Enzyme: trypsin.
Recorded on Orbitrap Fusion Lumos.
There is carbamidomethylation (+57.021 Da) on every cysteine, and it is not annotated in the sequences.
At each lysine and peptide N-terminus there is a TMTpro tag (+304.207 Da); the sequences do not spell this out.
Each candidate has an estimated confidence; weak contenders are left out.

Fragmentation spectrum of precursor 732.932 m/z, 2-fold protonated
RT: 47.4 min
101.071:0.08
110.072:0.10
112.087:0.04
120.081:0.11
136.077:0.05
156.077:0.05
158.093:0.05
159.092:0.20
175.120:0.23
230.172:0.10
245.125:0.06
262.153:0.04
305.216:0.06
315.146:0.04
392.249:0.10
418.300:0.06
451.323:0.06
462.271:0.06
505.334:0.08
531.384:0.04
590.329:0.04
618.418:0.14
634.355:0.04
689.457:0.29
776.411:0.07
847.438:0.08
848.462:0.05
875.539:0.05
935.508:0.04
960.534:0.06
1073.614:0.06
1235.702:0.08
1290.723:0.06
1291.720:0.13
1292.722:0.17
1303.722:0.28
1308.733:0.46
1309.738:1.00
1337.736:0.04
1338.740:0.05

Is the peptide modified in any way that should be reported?
The answer is no.

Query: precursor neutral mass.
1463.849 Da, i.e. (m/z − 1.00728) × 2.

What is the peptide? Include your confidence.
SLLAWQSLSR
Chance of being right: 0.99

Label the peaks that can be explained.
y(1) (175.120), y(2) (262.153), y(4) (462.271), y(5) (590.329), y(6) (776.411), y(8) (960.534), y(9) (1073.614), b(1) (392.249), b(2) (505.334), b(3) (618.418), b(4) (689.457), b(5) (875.539), y(1)-NH3 (158.093), y(2)-NH3 (245.125), imm. Q (101.071), imm. R-NH3 (112.087), imm. W (159.092), whole tag (305.216)

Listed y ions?
y1, y2, y4, y5, y6, y8 and y9.

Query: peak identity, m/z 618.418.
For m/z 618.418, the assignment is b(3): the first 3 residues (SLL), charge 1+.

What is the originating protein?
Plectin (Plec, Q9QXS1), residues 1037 to 1046.

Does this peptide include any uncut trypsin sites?
No site was missed.